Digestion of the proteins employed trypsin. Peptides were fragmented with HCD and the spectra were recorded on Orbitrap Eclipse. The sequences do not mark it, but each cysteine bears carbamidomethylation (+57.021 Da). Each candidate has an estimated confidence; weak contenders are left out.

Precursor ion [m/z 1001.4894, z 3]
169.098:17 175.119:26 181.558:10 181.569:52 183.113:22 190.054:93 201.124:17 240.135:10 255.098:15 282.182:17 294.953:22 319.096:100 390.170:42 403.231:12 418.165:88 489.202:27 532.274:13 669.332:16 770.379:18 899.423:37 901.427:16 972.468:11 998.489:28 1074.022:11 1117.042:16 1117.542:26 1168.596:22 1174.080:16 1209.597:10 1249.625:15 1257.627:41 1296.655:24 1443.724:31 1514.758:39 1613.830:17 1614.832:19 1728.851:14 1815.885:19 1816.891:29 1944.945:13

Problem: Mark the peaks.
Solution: 319.096 [b2], 190.054 [b1], 418.165 [b3], 390.170 [a3], 1257.627 [y22++], 1514.758 [y12], 899.423 [y7], 1443.724 [y11], 1816.891 [y15 isotope], 998.489 [y8], 489.202 [b4], 175.119 [y1], 1117.542 [b20++ isotope], 1296.655 [y10], 183.113 [int(LS-H2O)], 1168.596 [y9], 1614.832 [y13 isotope], 1815.885 [y15], 770.379 [b7], 282.182 [int(PAL)], 201.124 [int(LS)], 169.098 [int(AP)], 1613.830 [y13], 1117.042 [b20++], 669.332 [y5], 255.098 [b2-CH4SO], 1728.851 [y14], 532.274 [y4], 403.231 [y3], 972.468 [y16++], 240.135 [int(APA)]

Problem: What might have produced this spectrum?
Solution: (ac)-M(ox)EVAPALSTTQSDVAFQK(ac)VETHEIDR
Chance of being right: 99%
Runners-up: n/a

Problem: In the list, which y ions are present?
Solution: y1, y3, y4, y5, y7, y8, y9, y10, y11, y12, y13, y14, y15, y16 and y22.

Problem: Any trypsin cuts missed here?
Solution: None present.

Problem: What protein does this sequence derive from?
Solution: 2-(3-amino-3-carboxypropyl)histidine synthase subunit 2 (DPH2, P32461), residues 1 to 26.